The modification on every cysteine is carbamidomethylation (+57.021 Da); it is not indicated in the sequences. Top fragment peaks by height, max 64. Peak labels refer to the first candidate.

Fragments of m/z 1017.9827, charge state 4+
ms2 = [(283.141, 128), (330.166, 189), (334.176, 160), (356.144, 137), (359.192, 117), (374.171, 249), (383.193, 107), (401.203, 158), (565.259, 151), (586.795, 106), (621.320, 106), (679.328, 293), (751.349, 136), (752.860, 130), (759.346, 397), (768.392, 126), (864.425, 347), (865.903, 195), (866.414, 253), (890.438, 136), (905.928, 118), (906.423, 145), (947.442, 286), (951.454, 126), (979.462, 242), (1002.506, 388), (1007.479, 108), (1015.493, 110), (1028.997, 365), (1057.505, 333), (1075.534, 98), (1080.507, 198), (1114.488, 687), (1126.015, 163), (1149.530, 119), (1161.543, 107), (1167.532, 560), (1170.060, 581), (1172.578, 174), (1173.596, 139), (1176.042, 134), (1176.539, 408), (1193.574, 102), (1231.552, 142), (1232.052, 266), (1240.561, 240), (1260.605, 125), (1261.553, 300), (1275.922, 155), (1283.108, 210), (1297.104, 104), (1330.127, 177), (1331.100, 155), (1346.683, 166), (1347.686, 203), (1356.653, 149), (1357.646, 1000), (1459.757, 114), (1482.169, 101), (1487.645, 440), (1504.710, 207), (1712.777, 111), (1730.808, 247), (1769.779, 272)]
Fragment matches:
359.192 y3
621.320 y5
768.392 y6
1002.506 y8
1260.605 y10
1357.646 y11
679.328 y11++
1504.710 y12
752.860 y12++
1730.808 y14
865.903 y14++
565.259 b5
751.349 b6
864.425 b7
951.454 b8
1080.507 b9
1167.532 b10
905.928 b16++
979.462 b17++
1028.997 b18++
1057.505 b19++
1170.060 b21++
1283.108 b23++
1356.653 b24++
1275.922 b33+++
1712.777 y14-H2O
1297.104 y22-H2O++
1149.530 b10-H2O
1161.543 b21-NH3++
283.141 int GPQ
330.166 int LSE
356.144 int PEE
374.171 int PEF
759.346 int PHFYVD
906.423 b16++ M+1
Match: SKGYEWLSESPPPTHNFVGPQPEFPEEPHFYVDPK
Assignment confidence: 0.99
Mods: none
Monoisotopic mass: 4067.9006 Da
Precursor error: +0.3 ppm
Explained intensity: 58%
Species: Myxococcus xanthus

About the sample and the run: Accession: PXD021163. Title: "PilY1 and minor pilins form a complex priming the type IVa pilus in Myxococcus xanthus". The sample was taken from Myxococcus xanthus DK 1622. Recorded for this sample: strain: DK1622 derivative. Proteins were cut into peptides with trypsin. Data acquired on Q Exactive.